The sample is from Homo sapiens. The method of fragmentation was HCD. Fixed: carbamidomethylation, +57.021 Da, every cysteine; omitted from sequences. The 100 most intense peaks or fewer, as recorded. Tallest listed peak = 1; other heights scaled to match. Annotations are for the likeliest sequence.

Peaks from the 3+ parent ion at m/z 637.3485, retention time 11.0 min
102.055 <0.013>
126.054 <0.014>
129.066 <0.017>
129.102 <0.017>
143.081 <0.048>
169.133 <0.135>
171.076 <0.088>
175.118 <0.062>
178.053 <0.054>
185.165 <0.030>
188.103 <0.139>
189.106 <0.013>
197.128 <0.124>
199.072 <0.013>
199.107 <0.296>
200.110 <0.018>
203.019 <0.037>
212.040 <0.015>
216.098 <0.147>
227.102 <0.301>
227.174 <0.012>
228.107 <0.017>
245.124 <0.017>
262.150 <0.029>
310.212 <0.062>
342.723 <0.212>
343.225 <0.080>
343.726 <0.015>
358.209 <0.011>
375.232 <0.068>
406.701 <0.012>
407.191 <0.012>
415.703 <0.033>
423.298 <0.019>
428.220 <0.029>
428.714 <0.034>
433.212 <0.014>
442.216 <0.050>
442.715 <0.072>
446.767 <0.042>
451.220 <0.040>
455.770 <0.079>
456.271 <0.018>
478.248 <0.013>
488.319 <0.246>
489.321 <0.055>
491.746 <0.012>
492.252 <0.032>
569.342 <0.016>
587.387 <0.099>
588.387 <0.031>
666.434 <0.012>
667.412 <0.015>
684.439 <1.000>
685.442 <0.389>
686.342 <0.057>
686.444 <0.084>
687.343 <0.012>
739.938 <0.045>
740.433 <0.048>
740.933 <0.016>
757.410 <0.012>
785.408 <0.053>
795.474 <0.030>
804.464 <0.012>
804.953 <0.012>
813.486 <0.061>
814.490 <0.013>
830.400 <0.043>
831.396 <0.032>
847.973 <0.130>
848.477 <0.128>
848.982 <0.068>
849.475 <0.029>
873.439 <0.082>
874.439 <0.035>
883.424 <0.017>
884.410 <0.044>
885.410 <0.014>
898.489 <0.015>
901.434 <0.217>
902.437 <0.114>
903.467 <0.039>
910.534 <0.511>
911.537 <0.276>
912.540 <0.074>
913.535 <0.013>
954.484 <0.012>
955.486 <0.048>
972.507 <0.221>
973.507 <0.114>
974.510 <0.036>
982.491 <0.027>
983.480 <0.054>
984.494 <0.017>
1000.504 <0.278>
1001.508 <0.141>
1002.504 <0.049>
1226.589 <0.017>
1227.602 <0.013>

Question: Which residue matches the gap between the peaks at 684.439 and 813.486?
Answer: Here the gap is 129.047, a match for glutamate (E) with its residue mass of 129.043.

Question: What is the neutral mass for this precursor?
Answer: Neutral mass: 1909.024 Da; formula: (m/z − 1.00728) × 3.

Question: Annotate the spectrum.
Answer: 175.118 y1 | 262.150 y2 | 375.232 y3 | 488.319 y4 | 587.387 y5 | 684.439 y6 | 342.723 y6(2+) | 813.486 y7 | 910.534 y8 | 455.770 y8(2+) | 739.938 y13(2+) | 804.464 y14(2+) | 847.973 y15(2+) | 898.489 y16(2+) | 216.098 b2 | 830.400 b7 | 415.703 b7(2+) | 901.434 b8 | 451.220 b8(2+) | 1000.504 b9 | 1226.589 b11 | 245.124 y2-NH3 | 358.209 y3-NH3 | 666.434 y6-H2O | 667.412 y6-NH3 | 795.474 y7-H2O | 446.767 y8-H2O(2+) | 199.072 b2-NH3 | 406.701 b7-H2O(2+) | 407.191 b7-NH3(2+) | 883.424 b8-H2O | 884.410 b8-NH3 | 442.216 b8-H2O(2+) | 982.491 b9-H2O | 983.480 b9-NH3 | 491.746 b9-H2O(2+) | 188.103 a2 | 873.439 a8 | 972.507 a9 | 169.133 int. VP-CO | 197.128 int. VP | 199.107 int. PE-CO | 227.102 int. PE | 227.174 int. LL | 310.212 int. PVL | 423.298 int. PVLL | 102.055 immonium E | 189.106 a2 isotope | 200.110 int. PE-CO isotope | 228.107 int. PE isotope | 343.225 y6(2+) isotope | 343.726 y6(2+) 2nd isotope | 456.271 y8(2+) isotope | 489.321 y4 isotope | 588.387 y5 isotope | 685.442 y6 isotope | 686.444 y6 2nd isotope | 740.433 y13(2+) isotope | 740.933 y13(2+) 2nd isotope | 814.490 y7 isotope | 831.396 b7 isotope | 848.477 y15(2+) isotope | 848.982 y15(2+) 2nd isotope | 874.439 a8 isotope | 885.410 b8-NH3 isotope | 902.437 b8 isotope | 911.537 y8 isotope | 912.540 y8 2nd isotope | 913.535 y8 3rd isotope | 973.507 a9 isotope | 974.510 a9 2nd isotope | 1001.508 b9 isotope | 1002.504 b9 2nd isotope | 1227.602 b11 isotope

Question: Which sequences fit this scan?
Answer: NTSELREAVPEPVLLSR
Estimated probability: 0.99

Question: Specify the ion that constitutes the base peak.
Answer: Ion y6 is the peak at m/z 684.439: the last 6 residues (PVLLSR), charge 1+.

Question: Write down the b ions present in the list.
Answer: b2, b7, b8, b9 and b11.

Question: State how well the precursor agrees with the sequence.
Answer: The computed m/z is 637.3496; the error is therefore -1.7 ppm.